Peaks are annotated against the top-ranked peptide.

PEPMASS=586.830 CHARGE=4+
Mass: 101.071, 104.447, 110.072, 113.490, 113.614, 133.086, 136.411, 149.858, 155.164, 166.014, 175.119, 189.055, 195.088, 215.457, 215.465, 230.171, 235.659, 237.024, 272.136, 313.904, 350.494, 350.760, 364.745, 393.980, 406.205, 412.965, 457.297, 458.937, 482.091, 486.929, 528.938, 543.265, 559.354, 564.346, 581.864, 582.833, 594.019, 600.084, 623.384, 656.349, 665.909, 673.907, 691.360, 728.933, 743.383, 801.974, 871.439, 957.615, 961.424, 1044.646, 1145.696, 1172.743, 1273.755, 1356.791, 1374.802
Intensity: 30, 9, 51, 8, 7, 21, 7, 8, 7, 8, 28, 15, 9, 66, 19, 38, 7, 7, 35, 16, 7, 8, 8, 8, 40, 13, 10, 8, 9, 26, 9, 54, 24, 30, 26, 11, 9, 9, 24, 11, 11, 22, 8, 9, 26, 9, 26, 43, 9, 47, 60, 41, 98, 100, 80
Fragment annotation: y1 = 175.119; y4 = 406.205; y5 = 543.265; y5(2+) = 272.136; y6 = 656.349; y7 = 743.383; y8 = 871.439; b2(2+) = 350.760; b4 = 957.615; b5 = 1044.646; b6 = 1145.696; b7 = 1273.755; b8 = 1374.802; b6-H2O(2+) = 564.346; b8-H2O = 1356.791; int(HG) = 195.088; imm. Q = 101.071; imm. H = 110.072; cleaved tag = 230.171
Best hit: (tmt)-K(tmt)LQESTQTVQSLHGSSR
P(correct): 99%
Monoisotopic mass: 2343.2912 Da | Intensity explained: 61% | From protein: Serine/threonine-protein kinase MRCK beta (CDC42BPB, Q9Y5S2) | Protein positions: 460-476 | Measured neutral mass: 2343.291 Da

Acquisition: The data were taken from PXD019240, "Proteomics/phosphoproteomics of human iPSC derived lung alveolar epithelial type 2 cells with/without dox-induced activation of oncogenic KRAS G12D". Organism(s): Homo sapiens. Recorded for this sample: strain: iPSC line with NKX2-1 GFP and SFTPC tdTomato reporters; material: iPSC-derived alveolar epithelial type 2 cells; genotype: doxycycline-inducible KRAS G12D in AAVS1; extract: whole proteome; tmt mix: doxycycline vs vehicle. enzyme=trypsin. Spectra from Q Exactive HF-X. The software merged each recognised isotope cluster into one peak at charge 1.